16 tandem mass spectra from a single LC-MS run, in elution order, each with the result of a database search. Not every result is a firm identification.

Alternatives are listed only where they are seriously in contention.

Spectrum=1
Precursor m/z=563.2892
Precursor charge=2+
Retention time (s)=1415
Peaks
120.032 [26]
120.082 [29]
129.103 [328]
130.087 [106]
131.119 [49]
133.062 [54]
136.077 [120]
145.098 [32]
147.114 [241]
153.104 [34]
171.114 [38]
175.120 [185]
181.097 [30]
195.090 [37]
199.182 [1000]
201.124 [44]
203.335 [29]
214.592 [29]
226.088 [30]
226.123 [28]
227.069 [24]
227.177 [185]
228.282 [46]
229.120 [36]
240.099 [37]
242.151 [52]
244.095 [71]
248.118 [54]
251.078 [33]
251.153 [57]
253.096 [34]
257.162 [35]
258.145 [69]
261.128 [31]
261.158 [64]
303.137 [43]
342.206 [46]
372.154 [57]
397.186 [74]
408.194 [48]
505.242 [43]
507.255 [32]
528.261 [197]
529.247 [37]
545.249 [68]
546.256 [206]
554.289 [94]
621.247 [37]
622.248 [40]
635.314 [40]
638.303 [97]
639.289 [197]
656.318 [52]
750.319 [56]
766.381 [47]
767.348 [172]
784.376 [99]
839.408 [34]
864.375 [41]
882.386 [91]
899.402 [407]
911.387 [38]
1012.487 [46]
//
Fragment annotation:
147.114 → y1 +K
261.158 → y2 +N
528.261 → y4 +NH[+15.9949]
656.318 → y5 +Q
784.376 → y6 +Q
899.402 → y7 +D
1012.487 → y8 +I
227.177 → b2 +LI
342.206 → b3 +D
129.103 → y1-H2O
130.087 → y1-NH3
397.186 → y3-NH3
639.289 → y5-NH3
767.348 → y6-NH3
882.386 → y7-NH3
199.182 → a2
554.289 → precursor-H2O^2+
201.124 → ID-CO internal
229.120 → ID internal
244.095 → DQ internal
372.154 → DQQ internal
Ranked matches:
1) LIDQQNH[+15.9949]NK: 0.75

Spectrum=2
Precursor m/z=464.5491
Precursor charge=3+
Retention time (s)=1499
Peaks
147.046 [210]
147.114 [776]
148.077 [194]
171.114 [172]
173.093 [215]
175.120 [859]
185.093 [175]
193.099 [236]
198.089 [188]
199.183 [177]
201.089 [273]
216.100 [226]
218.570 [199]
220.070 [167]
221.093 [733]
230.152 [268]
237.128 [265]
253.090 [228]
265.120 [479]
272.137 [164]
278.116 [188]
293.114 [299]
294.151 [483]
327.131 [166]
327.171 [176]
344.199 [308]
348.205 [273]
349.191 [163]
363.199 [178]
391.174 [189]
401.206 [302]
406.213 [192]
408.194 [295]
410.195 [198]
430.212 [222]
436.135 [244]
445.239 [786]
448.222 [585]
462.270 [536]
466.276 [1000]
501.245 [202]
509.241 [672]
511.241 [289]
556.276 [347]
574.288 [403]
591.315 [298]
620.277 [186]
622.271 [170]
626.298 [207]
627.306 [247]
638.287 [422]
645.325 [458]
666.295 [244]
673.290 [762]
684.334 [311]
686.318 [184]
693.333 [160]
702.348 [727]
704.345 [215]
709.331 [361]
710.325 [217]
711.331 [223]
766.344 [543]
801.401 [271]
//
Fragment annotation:
147.114 → y1 +K
294.151 → y2 +M[+15.9949]
408.194 → y3 +N
509.241 → y4 +T
638.287 → y5 +E
709.331 → y6 +A
766.344 → y7 +G
349.191 → b2 +K[+57.0215]Y
626.298 → b4 +NY
230.152 → y2-CH4SO
574.288 → y5-CH4SO
620.277 → y5-H2O
645.325 → y6-CH4SO
702.348 → y7-CH4SO
666.295 → b5-NH3
Ranked matches:
1) K[+57.0215]YNYGAETNM[+15.9949]K: 0.40
2) [+57.0215]-KYNYGAETNM[+15.9949]K: 0.35

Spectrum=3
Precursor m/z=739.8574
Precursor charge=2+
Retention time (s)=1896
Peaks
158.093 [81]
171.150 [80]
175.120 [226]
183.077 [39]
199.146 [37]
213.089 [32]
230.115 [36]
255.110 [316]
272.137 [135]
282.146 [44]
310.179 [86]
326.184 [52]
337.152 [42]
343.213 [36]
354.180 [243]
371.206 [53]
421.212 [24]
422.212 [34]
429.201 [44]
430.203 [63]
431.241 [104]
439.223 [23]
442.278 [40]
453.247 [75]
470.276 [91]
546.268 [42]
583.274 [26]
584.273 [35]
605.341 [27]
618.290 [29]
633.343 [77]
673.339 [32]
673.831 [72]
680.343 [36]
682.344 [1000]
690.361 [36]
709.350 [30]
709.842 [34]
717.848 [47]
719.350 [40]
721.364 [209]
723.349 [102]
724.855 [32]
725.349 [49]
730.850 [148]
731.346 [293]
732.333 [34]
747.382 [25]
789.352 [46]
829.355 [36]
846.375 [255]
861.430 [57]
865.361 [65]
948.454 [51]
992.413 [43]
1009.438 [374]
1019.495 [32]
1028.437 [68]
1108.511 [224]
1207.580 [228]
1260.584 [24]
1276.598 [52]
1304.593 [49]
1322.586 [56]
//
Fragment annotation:
175.120 → y1 +R
618.290 → y6
732.333 → y7 +N
789.352 → y8 +G
846.375 → y9 +G
1009.438 → y10 +Y
1108.511 → y11 +V
1207.580 → y12 +V
682.344 → y13^2+ +R
272.137 → b2 +DR
371.206 → b3 +V
470.276 → b4 +V
633.343 → b5 +Y
690.361 → b6 +G
747.382 → b7 +G
861.430 → b8 +N
948.454 → b9 +S
1019.495 → b10 +A
1304.593 → b13 +D[-18.0106]ST
158.093 → y1-NH3
829.355 → y9-NH3
992.413 → y10-NH3
673.831 → y13-NH3^2+
255.110 → b2-NH3
354.180 → b3-NH3
453.247 → b4-NH3
673.339 → b6-NH3
422.212 → b8-H2O^2+
343.213 → a3
442.278 → a4
605.341 → a5
1276.598 → a13
730.850 → precursor-H2O^2+
731.346 → precursor-NH3^2+
171.150 → VV-CO internal
199.146 → VV internal
Ranked matches:
1) DRVVYGGNSAD[-18.0106]STR: 0.40
2) DRVVYGGNSADST[-18.0106]R: 0.25
3) DRVVYGGNSADS[-18.0106]TR: 0.20

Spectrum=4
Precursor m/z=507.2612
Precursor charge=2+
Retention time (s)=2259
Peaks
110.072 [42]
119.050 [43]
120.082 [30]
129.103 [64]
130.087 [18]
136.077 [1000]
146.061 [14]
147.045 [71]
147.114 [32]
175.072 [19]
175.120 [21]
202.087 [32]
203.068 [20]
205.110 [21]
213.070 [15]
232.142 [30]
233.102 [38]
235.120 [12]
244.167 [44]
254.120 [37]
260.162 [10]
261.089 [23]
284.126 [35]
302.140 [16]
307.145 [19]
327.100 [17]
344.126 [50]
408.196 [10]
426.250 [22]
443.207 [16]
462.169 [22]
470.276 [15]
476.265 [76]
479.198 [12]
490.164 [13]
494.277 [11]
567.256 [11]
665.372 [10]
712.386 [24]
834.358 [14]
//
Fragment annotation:
147.114 → y1 +K
244.167 → y2 +P
494.277 → y4 +PH[+15.9949]
712.386 → y6 +FA
203.068 → b2 +DS
302.140 → b3 +V
129.103 → y1-H2O
130.087 → y1-NH3
476.265 → y4-H2O
284.126 → b3-H2O
175.072 → a2
110.072 → imm H
120.082 → imm F
Ranked matches:
1) DSVFAPH[+15.9949]PK: 0.25
2) DSVFAP[+15.9949]HPK: 0.10

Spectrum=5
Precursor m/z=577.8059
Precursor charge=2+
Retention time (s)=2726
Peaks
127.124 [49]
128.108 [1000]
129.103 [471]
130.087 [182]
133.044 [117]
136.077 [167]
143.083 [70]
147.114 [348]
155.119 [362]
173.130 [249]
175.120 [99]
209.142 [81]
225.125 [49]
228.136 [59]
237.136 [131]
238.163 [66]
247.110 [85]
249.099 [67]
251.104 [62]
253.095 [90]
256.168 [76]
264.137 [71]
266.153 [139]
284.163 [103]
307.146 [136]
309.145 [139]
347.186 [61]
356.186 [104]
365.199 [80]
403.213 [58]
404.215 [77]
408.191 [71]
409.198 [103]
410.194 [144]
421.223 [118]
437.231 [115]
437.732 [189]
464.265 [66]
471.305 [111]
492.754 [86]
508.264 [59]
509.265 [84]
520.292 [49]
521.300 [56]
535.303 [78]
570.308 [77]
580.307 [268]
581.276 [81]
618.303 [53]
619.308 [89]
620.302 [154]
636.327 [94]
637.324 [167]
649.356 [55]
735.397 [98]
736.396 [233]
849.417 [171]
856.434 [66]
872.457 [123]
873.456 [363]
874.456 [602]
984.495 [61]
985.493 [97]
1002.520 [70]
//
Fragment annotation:
147.114 → y1 +K
307.146 → y2 +C[+57.0215]
408.191 → y3 +T
284.163 → b2 +[+42.0106]-IQ
421.223 → b3 +H
520.292 → b4 +V
129.103 → y1-H2O
130.087 → y1-NH3
618.303 → y5-NH3
266.153 → b2-H2O
403.213 → b3-H2O
128.108 → a1
256.168 → a2
365.199 → QHV internal
464.265 → HVQV internal
133.044 → imm C(cam)
Ranked matches:
1) [+42.0106]-IQHVQVTC[+57.0215]K: 0.75

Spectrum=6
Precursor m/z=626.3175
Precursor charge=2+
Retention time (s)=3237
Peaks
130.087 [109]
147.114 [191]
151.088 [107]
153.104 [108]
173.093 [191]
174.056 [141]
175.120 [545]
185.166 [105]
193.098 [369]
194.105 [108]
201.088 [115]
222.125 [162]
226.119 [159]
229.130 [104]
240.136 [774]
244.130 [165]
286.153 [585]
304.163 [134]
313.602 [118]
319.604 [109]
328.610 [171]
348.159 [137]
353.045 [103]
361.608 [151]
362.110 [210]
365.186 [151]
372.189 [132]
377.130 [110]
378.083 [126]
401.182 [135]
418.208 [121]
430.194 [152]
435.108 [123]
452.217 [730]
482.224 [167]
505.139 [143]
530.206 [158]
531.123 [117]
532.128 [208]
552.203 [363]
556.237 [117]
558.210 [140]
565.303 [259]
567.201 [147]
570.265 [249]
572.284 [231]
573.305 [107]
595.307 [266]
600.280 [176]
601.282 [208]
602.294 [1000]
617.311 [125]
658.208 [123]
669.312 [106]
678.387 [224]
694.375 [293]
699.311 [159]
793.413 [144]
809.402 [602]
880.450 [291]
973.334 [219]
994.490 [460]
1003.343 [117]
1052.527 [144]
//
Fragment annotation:
147.114 → y1 +K
365.186 → y2 +W[+31.9898]
452.217 → y3 +S
565.303 → y4 +I
678.387 → y5 +L
793.413 → y6 +D
880.450 → y7 +S
994.490 → y8 +N
372.189 → b3 +EKN
130.087 → y1-NH3
348.159 → y2-NH3
240.136 → b2-H2O
556.237 → b5-H2O
617.311 → precursor-H2O^2+
430.194 → NSDL internal
Ranked matches:
1) EKNSDLISW[+31.9898]K: 0.90

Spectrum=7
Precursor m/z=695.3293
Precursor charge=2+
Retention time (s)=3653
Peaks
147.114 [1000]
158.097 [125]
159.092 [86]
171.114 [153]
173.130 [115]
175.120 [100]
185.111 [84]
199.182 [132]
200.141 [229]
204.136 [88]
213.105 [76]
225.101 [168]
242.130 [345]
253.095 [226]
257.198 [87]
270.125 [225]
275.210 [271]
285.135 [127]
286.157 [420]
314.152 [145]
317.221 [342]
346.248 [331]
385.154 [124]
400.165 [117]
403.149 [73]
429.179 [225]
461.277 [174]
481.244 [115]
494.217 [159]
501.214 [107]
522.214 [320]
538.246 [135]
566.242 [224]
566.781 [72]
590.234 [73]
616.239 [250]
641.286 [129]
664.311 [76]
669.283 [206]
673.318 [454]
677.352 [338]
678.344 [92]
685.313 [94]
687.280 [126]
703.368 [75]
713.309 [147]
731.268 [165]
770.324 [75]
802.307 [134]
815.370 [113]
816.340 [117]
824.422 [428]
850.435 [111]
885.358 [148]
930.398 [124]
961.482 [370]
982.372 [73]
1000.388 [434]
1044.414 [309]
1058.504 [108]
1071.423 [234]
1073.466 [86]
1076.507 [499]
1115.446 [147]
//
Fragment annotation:
147.114 → y1 +K
275.210 → y2 +K
346.248 → y3 +A
461.277 → y4 +D
677.352 → y6 +TD
824.422 → y7 +F
961.482 → y8 +H
481.244 → y8^2+
1076.507 → y9 +D
314.152 → b2 +[+26.0157]-TW
429.179 → b3 +D
566.242 → b4 +H
713.309 → b5 +F
1044.414 → b8 +TDD
1115.446 → b9 +A
257.198 → y2-H2O
1058.504 → y9-H2O
286.157 → a2
538.246 → a4
685.313 → a5
200.141 → AK internal
225.101 → DH-CO internal
253.095 → DH internal
285.135 → HF internal
400.165 → DHF internal
403.149 → TDDA internal
501.214 → DHFT internal
159.092 → imm W
Ranked matches:
1) [+26.0157]-TWDHFTDDAKK: 0.80

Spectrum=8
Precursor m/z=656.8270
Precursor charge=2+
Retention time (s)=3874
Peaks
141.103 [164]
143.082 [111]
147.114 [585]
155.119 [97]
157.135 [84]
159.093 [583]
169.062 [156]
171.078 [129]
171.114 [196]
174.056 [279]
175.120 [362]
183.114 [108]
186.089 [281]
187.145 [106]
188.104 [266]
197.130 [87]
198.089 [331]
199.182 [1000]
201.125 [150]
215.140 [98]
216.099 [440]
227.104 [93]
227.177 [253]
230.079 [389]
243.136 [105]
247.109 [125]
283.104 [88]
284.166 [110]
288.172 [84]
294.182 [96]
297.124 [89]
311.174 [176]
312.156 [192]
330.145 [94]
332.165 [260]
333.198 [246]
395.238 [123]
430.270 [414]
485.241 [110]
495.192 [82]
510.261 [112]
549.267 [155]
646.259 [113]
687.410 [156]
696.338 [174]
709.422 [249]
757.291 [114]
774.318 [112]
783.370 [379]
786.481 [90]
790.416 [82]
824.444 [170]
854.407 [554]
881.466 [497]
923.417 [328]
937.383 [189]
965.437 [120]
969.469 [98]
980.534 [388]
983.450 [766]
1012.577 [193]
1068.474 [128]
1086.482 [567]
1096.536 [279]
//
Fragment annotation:
147.114 → y1 +K
294.182 → y2 +F
510.261 → y4 +DT
923.417 → y9
1086.482 → y10 +Y
227.177 → b2 +II
1068.474 → y10-H2O
199.182 → a2
Ranked matches:
1) IIYGD[-18.0106]STADTFK: 0.15
2) IIYGDST[-18.0106]ADTFK: 0.10
3) IIYGDS[-18.0106]TADTFK: 0.10

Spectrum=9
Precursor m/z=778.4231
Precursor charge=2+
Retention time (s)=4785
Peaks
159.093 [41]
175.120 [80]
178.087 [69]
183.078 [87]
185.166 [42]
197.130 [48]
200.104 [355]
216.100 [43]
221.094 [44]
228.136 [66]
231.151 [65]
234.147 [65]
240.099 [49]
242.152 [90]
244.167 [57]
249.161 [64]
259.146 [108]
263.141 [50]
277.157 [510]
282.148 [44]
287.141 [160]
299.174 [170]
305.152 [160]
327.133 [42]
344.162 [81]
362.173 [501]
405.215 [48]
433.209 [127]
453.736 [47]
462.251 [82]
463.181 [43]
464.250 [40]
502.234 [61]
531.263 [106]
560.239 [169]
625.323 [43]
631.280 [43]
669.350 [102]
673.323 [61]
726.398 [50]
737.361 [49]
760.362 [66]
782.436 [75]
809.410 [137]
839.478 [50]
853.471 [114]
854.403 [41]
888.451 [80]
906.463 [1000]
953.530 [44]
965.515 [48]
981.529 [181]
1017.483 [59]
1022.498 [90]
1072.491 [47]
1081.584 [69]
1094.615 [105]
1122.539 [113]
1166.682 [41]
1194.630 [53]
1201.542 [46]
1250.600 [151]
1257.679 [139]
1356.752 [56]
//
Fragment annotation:
175.120 → y1 +R
669.350 → y6
782.436 → y7 +I
853.471 → y8 +A
981.529 → y9 +Q
1094.615 → y10 +I
1257.679 → y11 +Y
1356.752 → y12 +V
200.104 → b2 +AQ
299.174 → b3 +V
183.078 → b2-NH3
282.148 → b3-NH3
242.152 → AIG internal
405.215 → YIQ internal
Ranked matches:
1) AQVYIQAIGNLGH[+15.9949]R: 0.70

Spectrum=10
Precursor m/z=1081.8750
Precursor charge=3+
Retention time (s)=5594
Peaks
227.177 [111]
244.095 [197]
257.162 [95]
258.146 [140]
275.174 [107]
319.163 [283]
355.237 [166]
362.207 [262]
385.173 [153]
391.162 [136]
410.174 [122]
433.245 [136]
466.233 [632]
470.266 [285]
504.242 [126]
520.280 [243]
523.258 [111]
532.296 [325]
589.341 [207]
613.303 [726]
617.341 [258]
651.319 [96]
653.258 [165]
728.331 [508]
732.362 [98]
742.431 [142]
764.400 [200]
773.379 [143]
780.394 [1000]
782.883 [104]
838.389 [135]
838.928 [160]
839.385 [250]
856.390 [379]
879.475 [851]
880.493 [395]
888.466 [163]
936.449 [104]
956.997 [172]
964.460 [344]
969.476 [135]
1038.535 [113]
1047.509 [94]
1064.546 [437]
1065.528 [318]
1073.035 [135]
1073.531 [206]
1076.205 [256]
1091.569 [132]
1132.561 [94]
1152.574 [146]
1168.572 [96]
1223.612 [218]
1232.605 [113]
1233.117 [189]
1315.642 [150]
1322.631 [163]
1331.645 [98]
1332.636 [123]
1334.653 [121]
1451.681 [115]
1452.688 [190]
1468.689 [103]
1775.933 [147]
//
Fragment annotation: no ion series assigned
Ranked matches: unidentified

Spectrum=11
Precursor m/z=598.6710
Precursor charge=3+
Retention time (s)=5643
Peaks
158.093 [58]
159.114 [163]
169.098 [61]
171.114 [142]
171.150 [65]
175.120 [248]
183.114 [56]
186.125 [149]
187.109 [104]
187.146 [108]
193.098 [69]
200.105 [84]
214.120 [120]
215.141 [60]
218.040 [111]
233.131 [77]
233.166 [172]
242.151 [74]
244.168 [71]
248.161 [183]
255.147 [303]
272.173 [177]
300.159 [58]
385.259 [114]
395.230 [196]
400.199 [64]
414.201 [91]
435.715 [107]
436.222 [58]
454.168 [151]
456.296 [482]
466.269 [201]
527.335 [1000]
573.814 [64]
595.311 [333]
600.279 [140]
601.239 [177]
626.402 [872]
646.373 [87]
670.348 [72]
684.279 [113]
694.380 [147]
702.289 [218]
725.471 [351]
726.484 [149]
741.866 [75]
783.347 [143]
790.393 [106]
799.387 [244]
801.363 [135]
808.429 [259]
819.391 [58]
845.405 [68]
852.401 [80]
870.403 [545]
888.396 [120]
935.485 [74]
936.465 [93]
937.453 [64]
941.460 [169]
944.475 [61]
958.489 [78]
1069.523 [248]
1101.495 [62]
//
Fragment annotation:
175.120 → y1 +R
272.173 → y2 +P
385.259 → y3 +L
456.296 → y4 +A
527.335 → y5 +A
626.402 → y6 +V
725.471 → y7 +V
171.114 → b1 +[+42.0106]-K
670.348 → b5
799.387 → b6 +E
400.199 → b6^2+
435.715 → b7^2+ +A
941.460 → b8 +A
1069.523 → b9 +Q
158.093 → y1-NH3
255.147 → y2-NH3
395.230 → b3-NH3
200.105 → AQ internal
242.151 → IQ internal
Ranked matches:
1) [+42.0106]-KIQEEEAAQVVAALPR: 0.90

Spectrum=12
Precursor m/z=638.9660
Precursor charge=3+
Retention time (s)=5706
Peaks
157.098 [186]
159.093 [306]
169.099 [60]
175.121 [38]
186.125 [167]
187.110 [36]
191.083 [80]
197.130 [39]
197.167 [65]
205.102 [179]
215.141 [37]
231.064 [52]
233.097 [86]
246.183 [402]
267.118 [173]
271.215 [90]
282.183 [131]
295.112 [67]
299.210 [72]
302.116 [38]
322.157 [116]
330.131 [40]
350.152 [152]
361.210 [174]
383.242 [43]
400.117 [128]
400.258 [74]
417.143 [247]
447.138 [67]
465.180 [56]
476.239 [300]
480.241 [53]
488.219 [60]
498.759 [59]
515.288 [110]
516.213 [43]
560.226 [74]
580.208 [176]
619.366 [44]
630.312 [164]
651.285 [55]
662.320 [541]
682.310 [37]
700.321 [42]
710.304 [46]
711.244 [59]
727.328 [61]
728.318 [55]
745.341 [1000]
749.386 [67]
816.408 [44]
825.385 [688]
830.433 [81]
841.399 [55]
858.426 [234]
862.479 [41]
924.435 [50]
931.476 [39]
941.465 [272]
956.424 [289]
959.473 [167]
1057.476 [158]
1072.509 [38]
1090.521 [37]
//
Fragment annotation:
246.183 → y2 +VK
361.210 → y3 +D
476.239 → y4 +D
662.320 → y5 +W
825.385 → y6 +Y
956.424 → y7 +M
1057.476 → y8 +T
299.210 → b2 +K[+57.0215]I
400.258 → b3 +T
515.288 → b4 +D
630.312 → b5 +D
745.341 → b6 +D
858.426 → b7 +L
959.473 → b8 +T
480.241 → b8^2+
1090.521 → b9 +M
282.183 → b2-NH3
727.328 → b6-H2O
728.318 → b6-NH3
841.399 → b7-NH3
941.465 → b8-H2O
1072.509 → b9-H2O
271.215 → a2
830.433 → a7
931.476 → a8
197.130 → IT-H2O internal
205.102 → TM-CO internal
215.141 → IT internal
231.064 → DD internal
233.097 → TM internal
267.118 → MY-CO internal
295.112 → MY internal
302.116 → WD internal
322.157 → YW-CO internal
330.131 → DDV internal
350.152 → YW internal
417.143 → WDD internal
447.138 → TDDD internal
465.180 → YWD internal
516.213 → WDDV internal
580.208 → YWDD internal
159.093 → imm W
Ranked matches:
1) K[+57.0215]ITDDDLTMYWDDVK: 0.65
2) [+57.0215]-KITDDDLTMYWDDVK: 0.25

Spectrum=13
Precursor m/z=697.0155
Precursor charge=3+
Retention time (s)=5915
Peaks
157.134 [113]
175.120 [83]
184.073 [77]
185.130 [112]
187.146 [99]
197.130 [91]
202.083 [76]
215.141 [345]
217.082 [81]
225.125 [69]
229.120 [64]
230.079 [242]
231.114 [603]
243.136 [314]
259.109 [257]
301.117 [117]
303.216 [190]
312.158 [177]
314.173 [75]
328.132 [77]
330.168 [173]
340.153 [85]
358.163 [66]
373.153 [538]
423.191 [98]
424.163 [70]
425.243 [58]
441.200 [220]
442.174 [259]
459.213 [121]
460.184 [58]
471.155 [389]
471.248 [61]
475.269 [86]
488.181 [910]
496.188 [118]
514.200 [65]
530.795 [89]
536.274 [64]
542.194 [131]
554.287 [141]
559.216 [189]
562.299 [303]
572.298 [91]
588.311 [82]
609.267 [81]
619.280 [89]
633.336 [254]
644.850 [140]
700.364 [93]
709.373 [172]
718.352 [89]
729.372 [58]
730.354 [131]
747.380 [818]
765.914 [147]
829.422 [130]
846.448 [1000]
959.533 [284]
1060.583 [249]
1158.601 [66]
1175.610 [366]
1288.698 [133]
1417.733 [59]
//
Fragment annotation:
303.216 → y2 +RK
475.269 → y4 +GD
562.299 → y5 +S
633.336 → y6 +A
747.380 → y7 +N
846.448 → y8 +V
959.533 → y9 +I
1060.583 → y10 +T
530.795 → y10^2+
1175.610 → y11 +D
588.311 → y11^2+
1288.698 → y12 +L
644.850 → y12^2+
1417.733 → y13 +E
709.373 → y13^2+
765.914 → y14^2+ +L
259.109 → b2 +[-18.0106]-EF
373.153 → b3 +N
488.181 → b4 +D
559.216 → b5 +A
729.372 → y7-H2O
730.354 → y7-NH3
829.422 → y8-NH3
700.364 → y13-H2O^2+
471.155 → b4-NH3
542.194 → b5-NH3
231.114 → a2
460.184 → a4
157.134 → AL-CO internal
185.130 → AL internal
187.146 → TI-CO internal
197.130 → TI-H2O internal
202.083 → ND-CO internal
215.141 → TI internal
217.082 → DT internal
225.125 → LE-H2O internal
229.120 → LD internal
230.079 → ND internal
243.136 → LE internal
301.117 → NDA internal
312.158 → LDT-H2O internal
314.173 → ALE internal
330.168 → LDT internal
340.153 → ELD-H2O internal
358.163 → ELD internal
459.213 → ELDT internal
471.248 → LELD internal
Ranked matches:
1) [-18.0106]-EFNDALELDTIVNASGDRK: 0.75

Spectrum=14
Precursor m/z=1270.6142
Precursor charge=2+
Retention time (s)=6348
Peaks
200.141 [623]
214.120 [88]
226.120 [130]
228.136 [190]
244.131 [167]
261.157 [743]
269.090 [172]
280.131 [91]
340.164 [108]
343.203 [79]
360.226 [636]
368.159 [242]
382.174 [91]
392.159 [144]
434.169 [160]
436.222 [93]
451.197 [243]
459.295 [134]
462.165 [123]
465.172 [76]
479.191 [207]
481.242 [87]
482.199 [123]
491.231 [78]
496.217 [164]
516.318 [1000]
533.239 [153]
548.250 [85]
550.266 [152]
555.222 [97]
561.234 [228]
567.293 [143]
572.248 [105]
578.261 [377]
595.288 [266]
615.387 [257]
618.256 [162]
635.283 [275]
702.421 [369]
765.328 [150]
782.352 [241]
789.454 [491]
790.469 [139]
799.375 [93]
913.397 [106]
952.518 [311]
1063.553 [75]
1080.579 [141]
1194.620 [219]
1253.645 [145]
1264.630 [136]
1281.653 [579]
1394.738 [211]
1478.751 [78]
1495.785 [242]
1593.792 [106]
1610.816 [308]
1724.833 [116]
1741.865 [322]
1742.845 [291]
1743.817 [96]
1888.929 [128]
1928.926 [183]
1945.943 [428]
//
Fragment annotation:
261.157 → y2 +NK
360.226 → y3 +V
459.295 → y4 +V
516.318 → y5 +G
615.387 → y6 +V
702.421 → y7 +S
789.454 → y8 +S
952.518 → y9 +Y
1080.579 → y10 +Q
1194.620 → y11 +N
1281.653 → y12 +S
1394.738 → y13 +L
1495.785 → y14 +T
1610.816 → y15 +D
1741.865 → y16 +M
1888.929 → y17 +F
1945.943 → y18 +G
228.136 → b2 +NI
382.174 → b4 +D[-18.0106]G
496.217 → b5 +N
595.288 → b6 +V
799.375 → b8 +GF
244.131 → y2-NH3
343.203 → y3-NH3
1063.553 → y10-NH3
1264.630 → y12-NH3
1478.751 → y14-NH3
1593.792 → y15-NH3
1724.833 → y16-NH3
1928.926 → y18-NH3
479.191 → b5-NH3
578.261 → b6-NH3
635.283 → b7-NH3
782.352 → b8-NH3
913.397 → b9-NH3
200.141 → a2
567.293 → a6
214.120 → NV internal
269.090 → D[-18.0106]GN internal
368.159 → D[-18.0106]GNV internal
Ranked matches:
1) NID[-18.0106]GNVGFMDTLSNQYSSVGVVNK: 0.85

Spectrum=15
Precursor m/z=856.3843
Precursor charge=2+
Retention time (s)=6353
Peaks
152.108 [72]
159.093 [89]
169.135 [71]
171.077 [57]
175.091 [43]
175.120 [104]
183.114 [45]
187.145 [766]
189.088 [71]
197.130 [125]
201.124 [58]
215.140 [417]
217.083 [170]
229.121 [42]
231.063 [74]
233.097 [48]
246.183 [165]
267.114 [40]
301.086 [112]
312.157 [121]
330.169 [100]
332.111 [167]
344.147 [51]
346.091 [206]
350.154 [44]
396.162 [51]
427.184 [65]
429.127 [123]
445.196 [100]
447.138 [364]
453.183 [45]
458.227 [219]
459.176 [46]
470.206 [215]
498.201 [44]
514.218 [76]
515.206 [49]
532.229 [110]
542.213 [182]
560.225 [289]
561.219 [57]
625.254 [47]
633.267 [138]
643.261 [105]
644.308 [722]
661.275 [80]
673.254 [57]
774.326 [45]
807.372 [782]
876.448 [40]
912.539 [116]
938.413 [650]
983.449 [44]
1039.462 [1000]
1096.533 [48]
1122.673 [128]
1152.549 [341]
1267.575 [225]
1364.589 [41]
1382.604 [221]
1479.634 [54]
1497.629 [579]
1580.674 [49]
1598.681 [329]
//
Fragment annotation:
246.183 → y2 +VK
458.227 → y4 +D[-18.0106]D
644.308 → y5 +W
807.372 → y6 +Y
938.413 → y7 +M
1039.462 → y8 +T
1152.549 → y9 +L
1267.575 → y10 +D
1382.604 → y11 +D
1497.629 → y12 +D
1598.681 → y13 +T
215.140 → b2 +IT
330.169 → b3 +D
445.196 → b4 +D
560.225 → b5 +D
1364.589 → y11-H2O
1580.674 → y13-H2O
197.130 → b2-H2O
312.157 → b3-H2O
427.184 → b4-H2O
542.213 → b5-H2O
187.145 → a2
532.229 → a5
189.088 → TD-CO internal
201.124 → DL-CO internal
217.083 → TD internal
229.121 → DL internal
231.063 → DD internal
233.097 → TM internal
332.111 → TDD internal
344.147 → DDL internal
346.091 → DDD internal
350.154 → YW internal
396.162 → TMY internal
447.138 → TDDD internal
459.176 → DDDL internal
498.201 → WD[-18.0106]DV internal
159.093 → imm W
Ranked matches:
1) ITDDDLTMYWD[-18.0106]DVK: 0.45
2) ITDDDLTMYWDD[-18.0106]VK: 0.45

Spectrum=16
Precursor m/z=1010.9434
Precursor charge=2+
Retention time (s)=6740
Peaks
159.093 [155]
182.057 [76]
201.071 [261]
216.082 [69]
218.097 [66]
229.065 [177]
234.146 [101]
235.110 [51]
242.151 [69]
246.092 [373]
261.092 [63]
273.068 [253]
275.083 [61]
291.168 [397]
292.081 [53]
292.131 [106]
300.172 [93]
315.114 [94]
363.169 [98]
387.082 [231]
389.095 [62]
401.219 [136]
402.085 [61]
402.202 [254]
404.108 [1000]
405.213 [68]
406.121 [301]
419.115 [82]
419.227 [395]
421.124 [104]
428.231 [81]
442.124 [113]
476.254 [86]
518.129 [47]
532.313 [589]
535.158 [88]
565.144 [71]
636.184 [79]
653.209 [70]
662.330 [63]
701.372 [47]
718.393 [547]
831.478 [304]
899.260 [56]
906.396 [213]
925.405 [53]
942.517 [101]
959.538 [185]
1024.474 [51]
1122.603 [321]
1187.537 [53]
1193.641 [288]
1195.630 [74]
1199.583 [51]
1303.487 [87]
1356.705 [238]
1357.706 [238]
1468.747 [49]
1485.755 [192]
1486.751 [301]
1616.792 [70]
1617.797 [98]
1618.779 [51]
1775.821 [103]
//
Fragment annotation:
234.146 → y2 +SK
291.168 → y3 +G
419.227 → y4 +Q
532.313 → y5 +L
718.393 → y6 +W
831.478 → y7 +L
959.538 → y8 +Q
1122.603 → y9 +Y
1193.641 → y10 +A
1356.705 → y11 +Y
1485.755 → y12 +E
229.065 → b2 +MN[-17.0265]
389.095 → b3 +C[+57.0215]
1303.487 → b10
401.219 → y4-H2O
402.202 → y4-NH3
701.372 → y6-NH3
942.517 → y8-NH3
201.071 → a2
235.110 → YA internal
242.151 → QL internal
292.131 → YQ internal
300.172 → LW internal
363.169 → AYQ internal
405.213 → YQL internal
428.231 → QLW internal
476.254 → AYQL internal
159.093 → imm W
1357.706 → y11 M+1
1486.751 → y12 M+1
Ranked matches:
1) MN[-17.0265]C[+57.0215]M[+15.9949]EYAYQLWLQGSK: 0.75

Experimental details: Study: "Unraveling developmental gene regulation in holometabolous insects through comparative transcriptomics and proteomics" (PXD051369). Organism(s): Bombyx mori. Recorded for this sample: material: whole animal; time: egg, freshly laid (white); stage: egg. Enzyme used for proteolysis: trypsin. MS2 spectra: HCD, acquired on Orbitrap Exploris 480.